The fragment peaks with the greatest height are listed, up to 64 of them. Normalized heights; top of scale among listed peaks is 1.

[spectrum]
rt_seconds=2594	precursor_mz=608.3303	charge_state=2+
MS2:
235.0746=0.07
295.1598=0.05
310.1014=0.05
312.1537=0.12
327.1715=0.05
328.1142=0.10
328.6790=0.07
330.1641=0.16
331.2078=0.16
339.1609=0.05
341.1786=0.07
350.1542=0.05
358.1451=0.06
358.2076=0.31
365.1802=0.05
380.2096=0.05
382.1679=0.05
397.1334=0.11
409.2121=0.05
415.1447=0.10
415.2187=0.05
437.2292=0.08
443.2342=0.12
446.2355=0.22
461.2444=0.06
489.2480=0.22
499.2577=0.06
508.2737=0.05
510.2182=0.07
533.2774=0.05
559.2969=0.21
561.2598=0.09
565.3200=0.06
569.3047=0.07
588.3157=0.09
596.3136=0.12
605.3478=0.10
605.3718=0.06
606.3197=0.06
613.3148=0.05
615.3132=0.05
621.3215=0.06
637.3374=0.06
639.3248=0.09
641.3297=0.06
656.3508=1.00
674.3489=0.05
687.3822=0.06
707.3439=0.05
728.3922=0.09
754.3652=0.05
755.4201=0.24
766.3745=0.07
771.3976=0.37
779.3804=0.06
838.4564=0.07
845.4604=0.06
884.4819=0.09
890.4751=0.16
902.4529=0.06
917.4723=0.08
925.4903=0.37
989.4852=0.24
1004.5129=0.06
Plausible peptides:
#1 ILSM(+15.99)VPPWTR (99%)
Chemical formula: C56H90N14O14S
Theoretical neutral mass: 1214.6482 Da
Matched intensity: 35%
Bond coverage: 5 of 9
Peak annotations: 656.3508 is y5, 925.4903 is y8-CH4SO, 989.4852 is y8, 755.4201 is y6, 559.2969 is y4, 443.2342 is b4-H2O, 639.3248 is y5-NH3, 838.4564 is y7-CH4SO, 328.6790 is y5²⁺, 461.2444 is b4, 902.4529 is y7

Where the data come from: The sample analysed here came from Arabidopsis thaliana. Experimental condition: extract: IgG bead affinity purification, in-gel tryptic digest. Digestion: trypsin. The mass spectrometer was maXis.